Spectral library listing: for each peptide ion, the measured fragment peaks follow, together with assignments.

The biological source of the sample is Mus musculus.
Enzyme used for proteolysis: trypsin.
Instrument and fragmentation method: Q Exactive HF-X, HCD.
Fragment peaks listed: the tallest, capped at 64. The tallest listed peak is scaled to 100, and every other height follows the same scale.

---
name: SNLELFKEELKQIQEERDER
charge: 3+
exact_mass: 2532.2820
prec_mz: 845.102
masses: [174.088, 175.119, 177.102, 185.055, 186.075, 202.082, 204.087, 205.097, 243.133, 262.118, 288.148, 302.154, 304.161, 315.166, 356.219, 416.216, 426.197, 427.182, 431.195, 444.209, 502.271, 529.300, 530.264, 539.285, 540.271, 557.292, 643.348, 665.835, 687.336, 697.366, 744.391, 778.073, 786.902, 915.471, 989.005, 1013.436, 1045.546, 1050.530, 1110.069, 1115.573, 1203.613, 1229.604, 1230.132, 1233.597, 1262.684, 1398.687, 1489.790, 1526.773, 1527.757, 1673.841, 1786.945, 1915.984]
heights: [3, 23, 14, 5, 4, 58, 9, 7, 11, 6, 5, 3, 100, 25, 5, 5, 5, 6, 6, 23, 4, 5, 8, 3, 6, 9, 4, 5, 4, 7, 13, 16, 10, 38, 65, 11, 43, 23, 38, 44, 3, 3, 2, 4, 2, 4, 27, 4, 4, 5, 2, 2]
annotation: ["a2", "y1", null, "b2-NH3", null, "b2", null, null, "LE internal", null, "y4^2", null, "y2", "b3", "LEL internal", "a4", "b4-H2O", "b4-NH3", null, "b4", null, "a5", null, "b5-H2O", "b5-NH3", "b5", null, "y10^2", "b6-NH3", null, null, "y18^3", "y12^2", null, "y15^2", null, "y16^2", null, "y17^2", "b18^2", null, null, null, null, null, null, null, null, null, null, null, null]
How sure: firm, 99%